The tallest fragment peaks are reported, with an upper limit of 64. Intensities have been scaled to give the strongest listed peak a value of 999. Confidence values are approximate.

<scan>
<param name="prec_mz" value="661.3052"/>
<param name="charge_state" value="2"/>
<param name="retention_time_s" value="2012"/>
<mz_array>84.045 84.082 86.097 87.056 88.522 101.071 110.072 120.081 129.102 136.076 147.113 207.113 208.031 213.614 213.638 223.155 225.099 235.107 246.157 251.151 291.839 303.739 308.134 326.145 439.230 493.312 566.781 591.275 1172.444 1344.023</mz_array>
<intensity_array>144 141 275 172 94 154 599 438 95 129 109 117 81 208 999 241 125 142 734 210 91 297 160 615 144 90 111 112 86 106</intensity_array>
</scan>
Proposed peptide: TSHIEYETDAR
Reliability: 80%
Peak identities: 84.045 -> immonium E-H2O, 86.097 -> immonium L/I, 110.072 -> immonium H, 136.076 -> immonium Y, 246.157 -> y2, 308.134 -> b3-H2O, 326.145 -> b3, 439.230 -> b4, 591.275 -> y5

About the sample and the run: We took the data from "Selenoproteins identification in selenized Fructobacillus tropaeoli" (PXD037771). Material from Fructobacillus tropaeoli was analysed. Sample details: strain: CRL 2034; material: cell-free extract; medium: MRSf; time: 24 h growth; extract: size-exclusion chromatography selenium peak fraction, trypsin digest. Digestion of the proteins employed trypsin. The fragmentation method was HCD, and the measurements were made on Q Exactive HF.